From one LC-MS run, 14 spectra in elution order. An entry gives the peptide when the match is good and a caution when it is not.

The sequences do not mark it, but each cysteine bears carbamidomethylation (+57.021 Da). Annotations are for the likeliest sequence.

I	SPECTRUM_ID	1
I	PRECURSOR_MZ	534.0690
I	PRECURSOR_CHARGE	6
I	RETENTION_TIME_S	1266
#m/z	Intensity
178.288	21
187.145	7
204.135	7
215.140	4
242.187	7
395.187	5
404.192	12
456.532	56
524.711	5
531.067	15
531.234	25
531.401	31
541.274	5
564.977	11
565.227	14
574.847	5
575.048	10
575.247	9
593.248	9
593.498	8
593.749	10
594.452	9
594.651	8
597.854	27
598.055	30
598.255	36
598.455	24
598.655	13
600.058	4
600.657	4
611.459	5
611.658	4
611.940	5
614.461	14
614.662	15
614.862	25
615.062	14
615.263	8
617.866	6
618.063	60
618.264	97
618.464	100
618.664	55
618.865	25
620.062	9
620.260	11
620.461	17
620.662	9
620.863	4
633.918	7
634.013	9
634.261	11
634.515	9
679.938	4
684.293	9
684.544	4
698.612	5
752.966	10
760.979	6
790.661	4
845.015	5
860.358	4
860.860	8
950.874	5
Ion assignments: 187.145 -> a2; 204.135 -> y2; 215.140 -> b2; 395.187 -> y7-H2O++; 404.192 -> y7++; 456.532 -> y11+++; 531.067 -> p-H2O^6; 531.234 -> p-NH3^6; 531.401 -> p-NH3^6 M+1; 541.274 -> y5; 633.918 -> y16+++; 684.293 -> y11++; 698.612 -> y18+++; 752.966 -> y19+++; 790.661 -> y20+++; 845.015 -> y21+++
Interpretation: LTN[Deamidated]HSLYLYGHCAEGDCREDEHAHEGK [30%] or LTNHSLYLYGHCAEGDCREDEHAHEGK picked at isotope +1 [5%]
Precursor neutral mass: 3198.370 Da

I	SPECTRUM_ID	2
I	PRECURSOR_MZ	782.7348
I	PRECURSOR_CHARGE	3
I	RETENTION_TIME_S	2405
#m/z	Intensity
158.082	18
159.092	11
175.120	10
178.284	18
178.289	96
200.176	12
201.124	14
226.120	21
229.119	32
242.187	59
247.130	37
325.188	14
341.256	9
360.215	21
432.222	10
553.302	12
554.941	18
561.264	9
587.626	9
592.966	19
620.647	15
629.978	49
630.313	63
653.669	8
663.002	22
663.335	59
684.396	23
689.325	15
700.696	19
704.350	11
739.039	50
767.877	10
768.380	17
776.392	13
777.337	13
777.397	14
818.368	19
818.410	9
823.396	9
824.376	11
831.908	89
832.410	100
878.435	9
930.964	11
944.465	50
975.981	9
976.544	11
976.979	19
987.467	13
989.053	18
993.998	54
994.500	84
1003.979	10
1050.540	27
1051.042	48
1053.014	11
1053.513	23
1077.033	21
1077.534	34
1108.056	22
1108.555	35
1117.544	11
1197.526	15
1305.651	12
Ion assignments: 229.119 -> y2-H2O; 242.187 -> b2; 247.130 -> y2; 325.188 -> internal-PQV; 341.256 -> b3; 360.215 -> y3; 553.302 -> internal-PQVLD; 684.396 -> y6; 767.877 -> b14++; 768.380 -> b14++ M+1; 823.396 -> b15-NH3++; 831.908 -> b15++; 832.410 -> b15++ M+1; 944.465 -> b17++; 993.998 -> b18++; 994.500 -> b18++ M+1; 1050.540 -> b19++; 1051.042 -> b19++ M+1; 1053.014 -> y19++; 1053.513 -> y19++ M+1; 1108.056 -> b20++; 1108.555 -> y20-NH3++
Interpretation: LKVYAGN[Deamidated]EHNHAAQQPQVLDI [35%] or LKVYAGNEHN[Deamidated]HAAQQPQVLDI [35%] or LKVYAGNEHNHAAQ[Deamidated]QPQVLDI [15%]
Precursor neutral mass: 2345.183 Da

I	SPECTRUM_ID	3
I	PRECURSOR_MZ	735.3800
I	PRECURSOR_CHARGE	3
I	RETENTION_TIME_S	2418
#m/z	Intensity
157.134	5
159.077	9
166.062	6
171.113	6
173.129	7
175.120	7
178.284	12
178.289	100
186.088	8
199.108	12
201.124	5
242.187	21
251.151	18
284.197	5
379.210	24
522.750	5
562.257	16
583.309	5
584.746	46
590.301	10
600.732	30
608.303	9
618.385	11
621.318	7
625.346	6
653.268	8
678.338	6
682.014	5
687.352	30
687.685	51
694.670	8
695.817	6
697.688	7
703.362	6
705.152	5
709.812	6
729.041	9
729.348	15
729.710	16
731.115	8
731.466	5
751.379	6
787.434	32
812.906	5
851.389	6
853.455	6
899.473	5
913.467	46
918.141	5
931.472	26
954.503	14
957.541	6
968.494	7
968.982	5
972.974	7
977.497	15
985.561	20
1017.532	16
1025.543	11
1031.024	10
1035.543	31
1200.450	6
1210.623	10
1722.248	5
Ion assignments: 175.120 -> y1; 251.151 -> b2; 379.210 -> b3; 590.301 -> b11++; 625.346 -> y5; 697.688 -> y19+++; 729.710 -> p-NH3+++; 751.379 -> y13++; 853.455 -> y7; 913.467 -> y17++; 954.503 -> y8; 968.494 -> y18-H2O++; 968.982 -> y18-NH3++; 977.497 -> y18++; 1025.543 -> y9; 1210.623 -> y11
Interpretation: IHQPLGGYQGQATDIEIHAR [90%]
Calculated monoisotopic mass: 2203.1134 Da
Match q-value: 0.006
Taxon: Escherichia coli
Precursor neutral mass: 2203.118 Da
Termini: one end was not made by the enzyme
Residues whose order the peaks leave open: P4-G7, Y8-Q9, G10-Q11, D14-I15, E16-A19

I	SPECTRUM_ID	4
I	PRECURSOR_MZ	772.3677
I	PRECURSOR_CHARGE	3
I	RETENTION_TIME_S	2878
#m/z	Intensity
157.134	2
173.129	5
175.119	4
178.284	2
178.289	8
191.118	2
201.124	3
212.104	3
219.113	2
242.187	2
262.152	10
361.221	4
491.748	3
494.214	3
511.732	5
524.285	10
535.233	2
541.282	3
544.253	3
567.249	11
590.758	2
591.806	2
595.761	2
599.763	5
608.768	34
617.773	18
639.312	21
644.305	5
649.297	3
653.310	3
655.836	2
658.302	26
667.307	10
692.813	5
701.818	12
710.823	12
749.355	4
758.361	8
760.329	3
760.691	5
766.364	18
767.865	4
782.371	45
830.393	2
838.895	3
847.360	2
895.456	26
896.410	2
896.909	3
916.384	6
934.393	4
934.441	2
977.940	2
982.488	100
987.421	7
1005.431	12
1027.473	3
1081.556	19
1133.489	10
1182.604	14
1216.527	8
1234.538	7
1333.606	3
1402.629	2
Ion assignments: 173.129 -> internal-TV-CO; 175.119 -> y1; 191.118 -> a2; 201.124 -> internal-TV; 219.113 -> b2; 262.152 -> y2; 361.221 -> y3; 491.748 -> y8++; 494.214 -> b10-H2O++; 524.285 -> y4; 541.282 -> y9++; 544.253 -> b5; 567.249 -> b11++; 591.806 -> y10++; 608.768 -> b12-H2O++; 617.773 -> b12++; 639.312 -> y5; 655.836 -> y11++; 658.302 -> b13-H2O++; 667.307 -> b13++; 701.818 -> b14-H2O++; 710.823 -> b14++; 758.361 -> b15-H2O++; 760.329 -> b7; 766.364 -> p-H2O+++; 782.371 -> y6; 838.895 -> b16++; 847.360 -> b8; 895.456 -> y7; 896.410 -> b17++; 896.909 -> b17++ M+1; 916.384 -> b9-H2O; 934.393 -> b9; 977.940 -> b18++; 982.488 -> y8; 987.421 -> b10-H2O; 1005.431 -> b10; 1027.473 -> b19++; 1081.556 -> y9; 1133.489 -> b11; 1182.604 -> y10; 1216.527 -> b12-H2O; 1234.538 -> b12; 1333.606 -> b13; 1402.629 -> b14-H2O
Interpretation: FASTHTDSSAQTVSLE[Methyl]DYVSR [90%]
Calculated monoisotopic mass: 2314.0713 Da
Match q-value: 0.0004
Taxon: Escherichia coli
Precursor neutral mass: 2314.081 Da
Residues whose order the peaks leave open: F1-A2, S3-H5, T6-D7

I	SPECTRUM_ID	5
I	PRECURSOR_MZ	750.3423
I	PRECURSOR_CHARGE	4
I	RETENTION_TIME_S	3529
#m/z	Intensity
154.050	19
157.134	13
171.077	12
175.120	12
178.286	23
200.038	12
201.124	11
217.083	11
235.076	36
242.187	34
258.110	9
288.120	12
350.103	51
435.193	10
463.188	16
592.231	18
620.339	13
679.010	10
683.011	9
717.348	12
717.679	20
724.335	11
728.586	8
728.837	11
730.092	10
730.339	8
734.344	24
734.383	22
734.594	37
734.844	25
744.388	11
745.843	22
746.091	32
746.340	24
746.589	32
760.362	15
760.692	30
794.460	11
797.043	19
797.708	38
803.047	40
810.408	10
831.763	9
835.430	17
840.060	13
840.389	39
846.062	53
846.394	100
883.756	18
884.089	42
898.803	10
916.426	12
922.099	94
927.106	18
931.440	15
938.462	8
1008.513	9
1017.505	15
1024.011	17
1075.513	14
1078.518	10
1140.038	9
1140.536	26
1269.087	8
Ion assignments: 171.077 -> b2-CH4SO; 175.120 -> y1; 235.076 -> b2; 350.103 -> b3; 435.193 -> a4; 463.188 -> b4; 592.231 -> b5; 620.339 -> y5; 717.348 -> y17+++; 717.679 -> y17+++ M+1; 728.586 -> y23++++; 728.837 -> y23++++ M+1; 734.344 -> p-CH4SO++++; 734.383 -> y6; 734.594 -> p-CH4SO++++ M+1; 734.844 -> p-CH4SO++++ M+2; 745.843 -> p-H2O++++; 746.091 -> p-NH3++++; 746.340 -> p-NH3++++ M+1; 746.589 -> p-NH3++++ M+2; 760.362 -> y18+++; 760.692 -> y18+++ M+1; 803.047 -> y19+++; 810.408 -> y13++; 835.430 -> y7; 846.062 -> y20+++; 846.394 -> y20+++ M+1; 883.756 -> y21+++; 884.089 -> y21+++ M+1; 922.099 -> y22+++; 1075.513 -> y17++; 1078.518 -> y9; 1140.038 -> y18++
Interpretation: SM[Oxidation]DLEQECEQLRE[Methyl]ELNETNSETKR [35%] or SM[Oxidation]DLEQECEQLREE[Methyl]LNETNSETKR [35%] or SM[Oxidation]DLEQECEQLR[Methyl]EELNETNSETKR [15%]
Taxon: Escherichia coli
Precursor neutral mass: 2997.340 Da

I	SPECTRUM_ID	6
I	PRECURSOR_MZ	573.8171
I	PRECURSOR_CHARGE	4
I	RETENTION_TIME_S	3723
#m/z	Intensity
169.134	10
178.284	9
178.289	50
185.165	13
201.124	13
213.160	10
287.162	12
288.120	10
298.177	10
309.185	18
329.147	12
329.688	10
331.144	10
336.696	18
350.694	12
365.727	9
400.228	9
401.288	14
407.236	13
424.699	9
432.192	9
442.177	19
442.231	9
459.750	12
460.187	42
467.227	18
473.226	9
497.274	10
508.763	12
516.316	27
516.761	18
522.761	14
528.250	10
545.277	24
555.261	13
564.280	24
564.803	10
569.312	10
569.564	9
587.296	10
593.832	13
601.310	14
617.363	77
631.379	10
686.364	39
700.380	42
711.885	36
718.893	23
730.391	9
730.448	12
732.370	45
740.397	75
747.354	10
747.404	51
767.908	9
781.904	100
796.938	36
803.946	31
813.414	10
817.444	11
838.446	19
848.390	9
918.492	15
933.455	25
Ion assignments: 185.165 -> internal-VL-CO; 213.160 -> internal-VL; 309.185 -> y5++; 350.694 -> b6++; 365.727 -> y6++; 401.288 -> y3; 407.236 -> b7++; 516.316 -> y4; 569.312 -> p-H2O++++; 569.564 -> p-NH3++++; 601.310 -> b5; 617.363 -> y5; 700.380 -> b6; 711.885 -> y12++; 730.448 -> y6; 732.370 -> b13++; 740.397 -> y13++; 781.904 -> b14++; 796.938 -> y14++; 838.446 -> b15++
Interpretation: GE[Methyl]RPFVLGPTHEEVITDLIR [25%] or GER[Methyl]PFVLGPTHEEVITDLIR [10%]
Precursor neutral mass: 2291.239 Da

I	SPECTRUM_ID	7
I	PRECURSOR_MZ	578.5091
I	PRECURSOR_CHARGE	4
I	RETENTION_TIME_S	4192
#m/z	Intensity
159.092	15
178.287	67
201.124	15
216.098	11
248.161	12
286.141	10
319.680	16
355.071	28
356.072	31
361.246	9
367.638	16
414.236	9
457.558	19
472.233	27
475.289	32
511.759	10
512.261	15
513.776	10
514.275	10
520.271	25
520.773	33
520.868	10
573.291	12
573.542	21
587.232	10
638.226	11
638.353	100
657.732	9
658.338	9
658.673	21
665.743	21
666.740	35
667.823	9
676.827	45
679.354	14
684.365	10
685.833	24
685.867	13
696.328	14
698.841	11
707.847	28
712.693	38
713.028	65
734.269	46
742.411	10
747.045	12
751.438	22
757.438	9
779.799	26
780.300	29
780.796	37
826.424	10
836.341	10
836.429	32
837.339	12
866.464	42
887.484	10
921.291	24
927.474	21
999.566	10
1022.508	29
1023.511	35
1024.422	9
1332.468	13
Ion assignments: 248.161 -> y2; 286.141 -> internal-GID; 319.680 -> y5++; 361.246 -> y3; 475.289 -> y4; 587.232 -> b5; 638.353 -> y5; 698.841 -> y13-H2O++; 707.847 -> y13++; 734.269 -> b6; 751.438 -> y6; 866.464 -> y7; 1332.468 -> b12
Interpretation: VNEDEM[Oxidation]YPGEAGIDIYNLTK plus an aluminium ion in place of three protons (+23.958 Da), site not determined [90%]
Taxon: Escherichia coli
Precursor neutral mass: 2310.007 Da

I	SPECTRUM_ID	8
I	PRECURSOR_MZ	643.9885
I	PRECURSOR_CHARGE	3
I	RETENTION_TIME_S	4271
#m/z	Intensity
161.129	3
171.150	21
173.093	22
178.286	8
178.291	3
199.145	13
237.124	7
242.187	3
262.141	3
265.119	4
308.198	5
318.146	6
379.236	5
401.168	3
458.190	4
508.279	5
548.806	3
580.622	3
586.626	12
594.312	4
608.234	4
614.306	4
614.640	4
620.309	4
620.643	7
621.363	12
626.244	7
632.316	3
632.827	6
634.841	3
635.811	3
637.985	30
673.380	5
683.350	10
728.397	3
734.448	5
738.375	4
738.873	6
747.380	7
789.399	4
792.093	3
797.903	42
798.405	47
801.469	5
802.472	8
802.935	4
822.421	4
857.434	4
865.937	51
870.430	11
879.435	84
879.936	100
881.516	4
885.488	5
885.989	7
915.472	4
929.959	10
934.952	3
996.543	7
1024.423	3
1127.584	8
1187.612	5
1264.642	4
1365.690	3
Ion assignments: nothing assigned
Interpretation: unidentified
Precursor neutral mass: 1928.944 Da

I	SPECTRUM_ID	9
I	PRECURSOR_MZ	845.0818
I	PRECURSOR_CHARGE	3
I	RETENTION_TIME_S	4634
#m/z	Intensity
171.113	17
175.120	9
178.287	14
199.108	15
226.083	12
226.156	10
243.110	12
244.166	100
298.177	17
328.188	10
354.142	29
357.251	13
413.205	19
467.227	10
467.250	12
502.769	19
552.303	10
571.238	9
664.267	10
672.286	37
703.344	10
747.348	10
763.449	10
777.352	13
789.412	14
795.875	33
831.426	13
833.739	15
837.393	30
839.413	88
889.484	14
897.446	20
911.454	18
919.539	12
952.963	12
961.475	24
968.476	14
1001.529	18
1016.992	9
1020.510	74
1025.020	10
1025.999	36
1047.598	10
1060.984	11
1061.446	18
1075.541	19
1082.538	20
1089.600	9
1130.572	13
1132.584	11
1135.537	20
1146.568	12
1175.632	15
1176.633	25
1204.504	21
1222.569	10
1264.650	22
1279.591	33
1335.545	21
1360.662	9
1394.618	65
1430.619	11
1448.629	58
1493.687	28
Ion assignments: 226.083 -> b2-NH3; 243.110 -> b2; 354.142 -> b3-NH3; 467.227 -> b4-NH3; 703.344 -> y5; 795.875 -> y12-H2O++; 831.426 -> y6; 839.413 -> p-NH3+++; 1016.992 -> y16-NH3++
Interpretation: QNQLEQLAEQYDELKHEFE[Methyl]K [20%] or QNQLEQLAEQYDELKHE[Methyl]FEK [20%]
Precursor neutral mass: 2532.224 Da

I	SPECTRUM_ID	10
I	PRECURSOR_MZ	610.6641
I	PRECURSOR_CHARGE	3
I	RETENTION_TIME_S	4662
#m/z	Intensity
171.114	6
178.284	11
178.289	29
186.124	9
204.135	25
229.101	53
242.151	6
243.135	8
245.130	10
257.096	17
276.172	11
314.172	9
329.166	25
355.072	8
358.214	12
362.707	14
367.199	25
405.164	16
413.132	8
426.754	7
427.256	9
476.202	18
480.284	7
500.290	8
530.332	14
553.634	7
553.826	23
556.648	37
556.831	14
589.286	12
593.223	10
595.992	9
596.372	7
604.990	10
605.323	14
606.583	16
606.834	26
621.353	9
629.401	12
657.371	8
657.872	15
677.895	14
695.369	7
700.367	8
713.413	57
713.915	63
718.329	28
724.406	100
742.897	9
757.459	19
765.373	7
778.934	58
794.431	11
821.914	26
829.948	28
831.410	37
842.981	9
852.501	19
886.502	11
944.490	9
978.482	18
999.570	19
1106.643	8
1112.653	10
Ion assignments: nothing assigned
Interpretation: not identified
Precursor neutral mass: 1828.970 Da

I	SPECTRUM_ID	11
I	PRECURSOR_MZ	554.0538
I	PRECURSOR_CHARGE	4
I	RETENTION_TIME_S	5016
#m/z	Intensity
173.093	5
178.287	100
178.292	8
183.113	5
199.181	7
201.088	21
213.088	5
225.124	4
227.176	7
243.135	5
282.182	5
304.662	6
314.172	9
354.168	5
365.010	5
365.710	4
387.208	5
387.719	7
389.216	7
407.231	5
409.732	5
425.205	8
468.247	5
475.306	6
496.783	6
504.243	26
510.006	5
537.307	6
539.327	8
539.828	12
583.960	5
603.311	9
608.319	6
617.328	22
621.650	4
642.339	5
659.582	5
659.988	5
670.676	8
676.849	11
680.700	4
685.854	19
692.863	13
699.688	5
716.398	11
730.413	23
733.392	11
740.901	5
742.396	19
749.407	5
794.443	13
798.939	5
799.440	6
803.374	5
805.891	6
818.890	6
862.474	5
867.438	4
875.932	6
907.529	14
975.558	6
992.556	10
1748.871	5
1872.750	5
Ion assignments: 365.710 -> y6++; 389.216 -> y3; 504.243 -> y4; 617.328 -> y5; 642.339 -> b11++; 676.849 -> b12-H2O++; 685.854 -> b12++; 730.413 -> y6; 733.392 -> b13-H2O++; 742.396 -> b13++; 798.939 -> b14++; 799.440 -> b14++ M+1
Interpretation: KLHYALVDEVDSILIDE[Methyl]AR [35%]
Precursor neutral mass: 2212.186 Da

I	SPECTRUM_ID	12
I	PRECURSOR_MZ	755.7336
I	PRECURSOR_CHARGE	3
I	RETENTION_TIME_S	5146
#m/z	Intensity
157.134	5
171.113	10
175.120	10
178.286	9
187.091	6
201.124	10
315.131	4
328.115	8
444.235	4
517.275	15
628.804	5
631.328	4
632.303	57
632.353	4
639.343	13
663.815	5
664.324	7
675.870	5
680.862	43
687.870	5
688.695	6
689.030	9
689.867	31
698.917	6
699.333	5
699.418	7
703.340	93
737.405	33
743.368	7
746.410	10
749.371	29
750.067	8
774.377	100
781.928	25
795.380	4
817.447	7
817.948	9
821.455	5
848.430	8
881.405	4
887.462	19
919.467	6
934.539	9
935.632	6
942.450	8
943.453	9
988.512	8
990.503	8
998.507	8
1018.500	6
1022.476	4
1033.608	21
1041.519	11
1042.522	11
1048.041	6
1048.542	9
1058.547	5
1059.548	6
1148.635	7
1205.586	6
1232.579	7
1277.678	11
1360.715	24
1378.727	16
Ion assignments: 171.113 -> b2; 175.120 -> y1; 201.124 -> internal-VT; 444.235 -> y8++; 517.275 -> y4; 632.303 -> y5; 639.343 -> b12++; 680.862 -> b13-H2O++; 689.867 -> b13++; 703.340 -> y6; 737.405 -> b14-H2O++; 746.410 -> b14++; 774.377 -> y7; 781.928 -> b15++; 817.447 -> b16++; 817.948 -> b16++ M+1; 821.455 -> b8; 887.462 -> y8; 934.539 -> b9; 988.512 -> y9; 998.507 -> y18++; 1033.608 -> b10; 1048.041 -> y19++; 1048.542 -> y19++ M+1; 1148.635 -> b11; 1232.579 -> y11; 1277.678 -> b12; 1360.715 -> b13-H2O; 1378.727 -> b13
Interpretation: VAVTELAHIVDETLAAN[Deamidated]NLDR [95%]
Calculated monoisotopic mass: 2264.1648 Da
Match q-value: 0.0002
Taxon: Escherichia coli
Precursor neutral mass: 2264.179 Da
Residues whose order the peaks leave open: V1-A2, T4-H8, N18-D20

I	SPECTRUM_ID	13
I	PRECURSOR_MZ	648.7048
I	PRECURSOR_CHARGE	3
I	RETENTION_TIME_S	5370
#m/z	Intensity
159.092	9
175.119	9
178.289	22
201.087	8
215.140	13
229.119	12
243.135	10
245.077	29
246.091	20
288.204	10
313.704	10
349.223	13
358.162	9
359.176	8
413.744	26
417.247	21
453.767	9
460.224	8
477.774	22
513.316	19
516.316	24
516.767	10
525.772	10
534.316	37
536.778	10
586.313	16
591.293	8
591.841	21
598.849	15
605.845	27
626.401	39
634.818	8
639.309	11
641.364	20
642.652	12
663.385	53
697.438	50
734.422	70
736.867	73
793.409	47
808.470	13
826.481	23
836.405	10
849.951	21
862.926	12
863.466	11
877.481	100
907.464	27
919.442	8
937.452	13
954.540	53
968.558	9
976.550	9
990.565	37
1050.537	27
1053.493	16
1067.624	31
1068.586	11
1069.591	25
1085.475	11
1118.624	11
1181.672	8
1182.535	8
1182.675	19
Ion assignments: nothing assigned
Interpretation: no confident match
Precursor neutral mass: 1943.093 Da

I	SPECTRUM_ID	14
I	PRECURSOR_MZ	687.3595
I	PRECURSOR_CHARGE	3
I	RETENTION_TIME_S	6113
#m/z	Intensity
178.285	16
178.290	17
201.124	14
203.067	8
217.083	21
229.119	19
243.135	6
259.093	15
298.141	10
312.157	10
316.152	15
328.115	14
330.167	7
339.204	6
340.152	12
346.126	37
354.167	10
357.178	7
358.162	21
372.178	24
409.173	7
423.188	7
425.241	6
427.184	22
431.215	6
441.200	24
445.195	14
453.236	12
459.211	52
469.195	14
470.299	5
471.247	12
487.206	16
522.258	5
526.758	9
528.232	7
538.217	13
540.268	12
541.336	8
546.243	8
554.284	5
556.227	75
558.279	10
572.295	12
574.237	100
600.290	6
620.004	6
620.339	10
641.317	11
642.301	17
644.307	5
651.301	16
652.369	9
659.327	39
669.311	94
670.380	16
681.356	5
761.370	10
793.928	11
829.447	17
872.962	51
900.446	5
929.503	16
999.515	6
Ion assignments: 203.067 -> b2; 298.141 -> b3-H2O; 316.152 -> b3; 620.004 -> y16+++; 620.339 -> y16+++ M+1; 681.356 -> p-H2O+++; 793.928 -> y13++; 829.447 -> y14++; 872.962 -> y15++; 929.503 -> y16++
Interpretation: SDLSADINEHLIVE[Methyl]LYSK [15%] or SDLSADINE[Methyl]HLIVELYSK [15%] or SDLSAD[Methyl]INEHLIVELYSK [5%]
Precursor neutral mass: 2059.057 Da

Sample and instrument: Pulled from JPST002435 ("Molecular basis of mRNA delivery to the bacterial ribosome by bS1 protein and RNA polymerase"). Origin (species): Escherichia coli. Conditions of this sample: fraction: peptide SEC fraction 8. Protein digestion was performed with trypsin. Mass spectrometer: Orbitrap Fusion Lumos. Fragmentation method: HCD.